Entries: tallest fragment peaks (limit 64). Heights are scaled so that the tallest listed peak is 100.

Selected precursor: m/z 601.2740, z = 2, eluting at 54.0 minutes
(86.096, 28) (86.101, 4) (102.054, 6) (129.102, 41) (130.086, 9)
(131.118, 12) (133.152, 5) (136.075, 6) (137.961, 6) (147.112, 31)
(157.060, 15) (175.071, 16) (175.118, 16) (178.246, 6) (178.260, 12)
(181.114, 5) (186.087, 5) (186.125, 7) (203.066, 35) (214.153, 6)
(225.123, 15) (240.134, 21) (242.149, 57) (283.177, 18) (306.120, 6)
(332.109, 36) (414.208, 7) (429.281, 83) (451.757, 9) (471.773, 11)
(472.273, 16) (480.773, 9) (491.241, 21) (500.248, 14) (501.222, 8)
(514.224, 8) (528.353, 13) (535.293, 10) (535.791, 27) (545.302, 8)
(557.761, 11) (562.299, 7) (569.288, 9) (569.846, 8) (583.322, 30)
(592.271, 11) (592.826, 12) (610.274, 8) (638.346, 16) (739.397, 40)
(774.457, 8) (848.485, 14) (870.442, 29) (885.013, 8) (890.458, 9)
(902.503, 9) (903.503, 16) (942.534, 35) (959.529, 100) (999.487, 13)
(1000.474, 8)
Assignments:
147.112,y1
638.346,y5
739.397,y6
870.442,y7
999.487,y8
500.248,y8^2+
557.761,y9^2+
203.066,b2
332.109,b3
129.102,y1-H2O
130.086,y1-NH3
491.241,y8-H2O^2+
175.071,a2
592.271,precursor-H2O^2+
102.054,imm(E)
Sequences that fit: {"SDEMTESFKK": "very high, 99%"}
Modified residues: none | Molecular formula: C50H80N12O20S | Mass error: +0.2 ppm | Intensity explained: 31% | Backbone bonds with an ion: 6 of 9 | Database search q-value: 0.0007 | Order not fixed by the main ion series: E6-K9

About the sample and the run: Experimental condition: organism: Saccharomyces cerevisiae. Cleaved with trypsin. Fragmentation technique: HCD.